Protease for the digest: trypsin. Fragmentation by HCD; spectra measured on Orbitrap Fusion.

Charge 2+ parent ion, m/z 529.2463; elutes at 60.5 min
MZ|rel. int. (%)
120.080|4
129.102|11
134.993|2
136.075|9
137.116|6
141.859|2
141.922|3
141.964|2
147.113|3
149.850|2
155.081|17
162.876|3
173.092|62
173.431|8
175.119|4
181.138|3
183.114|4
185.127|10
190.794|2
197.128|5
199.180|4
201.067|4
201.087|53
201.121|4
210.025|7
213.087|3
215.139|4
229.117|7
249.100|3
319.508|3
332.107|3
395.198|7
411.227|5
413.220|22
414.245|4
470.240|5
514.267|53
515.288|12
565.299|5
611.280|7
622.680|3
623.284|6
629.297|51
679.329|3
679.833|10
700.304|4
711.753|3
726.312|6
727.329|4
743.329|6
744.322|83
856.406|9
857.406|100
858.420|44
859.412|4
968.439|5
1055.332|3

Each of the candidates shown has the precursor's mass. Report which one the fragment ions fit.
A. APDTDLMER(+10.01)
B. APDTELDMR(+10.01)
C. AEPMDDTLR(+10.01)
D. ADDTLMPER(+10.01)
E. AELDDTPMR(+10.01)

E, peptide AELDDTPMR(+10.01). Matched b and y ion counts: 2 for A, 1 for B, 3 for C, 3 for D and 7 for E.

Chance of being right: 0.99
Assignments: [(185.127, "y1"), (413.220, "y3"), (514.267, "y4"), (629.297, "y5"), (744.322, "y6"), (857.406, "y7"), (201.087, "b2"), (611.280, "y5-H2O"), (726.312, "y6-H2O"), (968.439, "y8-H2O"), (173.092, "a2"), (201.121, "internal-LD-CO"), (229.117, "internal-LD"), (332.107, "internal-DDT")]